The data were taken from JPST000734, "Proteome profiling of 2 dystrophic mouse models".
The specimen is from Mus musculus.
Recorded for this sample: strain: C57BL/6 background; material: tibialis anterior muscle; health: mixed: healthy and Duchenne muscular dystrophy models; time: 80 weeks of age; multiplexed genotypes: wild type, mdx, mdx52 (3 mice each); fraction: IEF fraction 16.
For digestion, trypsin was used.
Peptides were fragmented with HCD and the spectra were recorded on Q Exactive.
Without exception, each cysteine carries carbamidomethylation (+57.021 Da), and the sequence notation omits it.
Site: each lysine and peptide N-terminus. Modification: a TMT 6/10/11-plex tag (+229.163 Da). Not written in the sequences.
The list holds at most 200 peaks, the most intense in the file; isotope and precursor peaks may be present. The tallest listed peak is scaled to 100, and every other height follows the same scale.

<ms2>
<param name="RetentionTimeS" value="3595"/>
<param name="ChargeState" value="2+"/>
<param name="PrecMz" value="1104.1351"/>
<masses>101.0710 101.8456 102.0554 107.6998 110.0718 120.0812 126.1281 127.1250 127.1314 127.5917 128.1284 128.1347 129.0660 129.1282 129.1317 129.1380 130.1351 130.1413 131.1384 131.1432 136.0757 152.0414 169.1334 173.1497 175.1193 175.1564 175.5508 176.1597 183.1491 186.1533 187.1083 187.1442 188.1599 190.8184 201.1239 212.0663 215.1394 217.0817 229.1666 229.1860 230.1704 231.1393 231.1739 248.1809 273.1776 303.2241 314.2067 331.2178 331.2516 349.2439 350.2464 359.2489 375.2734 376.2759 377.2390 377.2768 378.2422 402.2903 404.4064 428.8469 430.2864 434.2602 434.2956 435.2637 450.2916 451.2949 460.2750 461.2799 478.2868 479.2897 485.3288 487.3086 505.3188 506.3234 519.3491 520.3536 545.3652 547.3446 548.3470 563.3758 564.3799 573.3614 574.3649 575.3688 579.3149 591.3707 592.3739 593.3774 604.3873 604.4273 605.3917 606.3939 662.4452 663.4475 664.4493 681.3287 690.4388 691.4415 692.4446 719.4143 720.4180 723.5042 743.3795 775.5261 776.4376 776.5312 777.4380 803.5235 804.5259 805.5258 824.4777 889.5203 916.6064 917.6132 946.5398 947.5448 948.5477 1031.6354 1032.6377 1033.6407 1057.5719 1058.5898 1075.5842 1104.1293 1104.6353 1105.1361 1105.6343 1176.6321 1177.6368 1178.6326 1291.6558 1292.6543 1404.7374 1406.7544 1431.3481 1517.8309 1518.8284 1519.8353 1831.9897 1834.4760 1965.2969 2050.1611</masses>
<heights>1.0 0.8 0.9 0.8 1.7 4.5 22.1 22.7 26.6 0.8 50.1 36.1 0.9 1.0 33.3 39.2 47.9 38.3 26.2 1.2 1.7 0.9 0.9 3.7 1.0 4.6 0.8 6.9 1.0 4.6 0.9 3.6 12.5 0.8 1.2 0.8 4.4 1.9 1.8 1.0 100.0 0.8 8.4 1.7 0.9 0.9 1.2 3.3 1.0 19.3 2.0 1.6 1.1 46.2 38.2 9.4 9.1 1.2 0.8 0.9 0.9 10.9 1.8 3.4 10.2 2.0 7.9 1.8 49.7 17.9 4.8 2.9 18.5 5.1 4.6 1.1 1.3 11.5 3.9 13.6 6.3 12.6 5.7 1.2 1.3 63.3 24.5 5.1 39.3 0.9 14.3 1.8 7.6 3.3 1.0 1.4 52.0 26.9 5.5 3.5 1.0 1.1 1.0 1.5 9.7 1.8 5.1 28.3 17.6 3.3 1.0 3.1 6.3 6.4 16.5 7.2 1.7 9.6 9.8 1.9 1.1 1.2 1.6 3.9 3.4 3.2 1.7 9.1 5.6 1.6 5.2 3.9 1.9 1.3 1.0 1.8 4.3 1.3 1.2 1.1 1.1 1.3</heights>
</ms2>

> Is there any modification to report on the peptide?
No reportable modification.

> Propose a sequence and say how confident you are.
FTLVLLDTEGLGDVEK (almost certain)

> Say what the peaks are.
102.0554 [E immonium], 120.0812 [F immonium], 126.1281 [reporter], 127.1250 [reporter], 127.1314 [reporter], 128.1284 [reporter], 128.1347 [reporter], 129.1282 [reporter], 129.1317 [reporter], 129.1380 [reporter], 130.1351 [reporter], 130.1413 [reporter], 131.1384 [reporter], 131.1432 [reporter], 187.1442 [int(TL-CO)], 215.1394 [int(TL)], 217.0817 [int(DT)], 230.1704 [whole tag], 231.1739 [whole tag isotope], 314.2067 [int(TLV)], 349.2439 [a1], 350.2464 [a1 isotope], 359.2489 [y1-NH3], 376.2759 [y1], 377.2390 [b1], 377.2768 [y1 isotope], 378.2422 [b1 isotope], 450.2916 [a2], 451.2949 [a2 isotope], 460.2750 [b2-H2O], 461.2799 [b2-H2O isotope], 478.2868 [b2], 479.2897 [b2 isotope], 487.3086 [y2-H2O], 505.3188 [y2], 506.3234 [y2 isotope], 563.3758 [a3], 564.3799 [a3 isotope], 573.3614 [b3-H2O], 574.3649 [b3-H2O isotope], 575.3688 [b3-H2O 2nd isotope], 591.3707 [b3], 592.3739 [b3 isotope], 593.3774 [b3 2nd isotope], 604.3873 [y3], 605.3917 [y3 isotope], 606.3939 [y3 2nd isotope], 662.4452 [a4], 663.4475 [a4 isotope], 664.4493 [a4 2nd isotope], 690.4388 [b4], 691.4415 [b4 isotope], 692.4446 [b4 2nd isotope], 719.4143 [y4], 720.4180 [y4 isotope], 775.5261 [a5], 776.4376 [y5], 777.4380 [y5 isotope], 803.5235 [b5], 804.5259 [b5 isotope], 805.5258 [b5 2nd isotope], 889.5203 [y6], 916.6064 [b6], 917.6132 [b6 isotope], 946.5398 [y7], 947.5448 [y7 isotope], 948.5477 [y7 2nd isotope], 1031.6354 [b7], 1032.6377 [b7 isotope], 1033.6407 [b7 2nd isotope], 1057.5719 [y8-H2O], 1075.5842 [y8], 1104.1293 [precursor²⁺], 1104.6353 [precursor²⁺ isotope], 1105.1361 [precursor²⁺ 2nd isotope], 1105.6343 [precursor²⁺ 3rd isotope], 1176.6321 [y9], 1177.6368 [y9 isotope], 1178.6326 [y9 2nd isotope], 1291.6558 [y10], 1292.6543 [y10 isotope], 1404.7374 [y11], 1517.8309 [y12], 1831.9897 [b15]

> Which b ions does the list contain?
b1, b2, b3, b4, b5, b6, b7 and b15.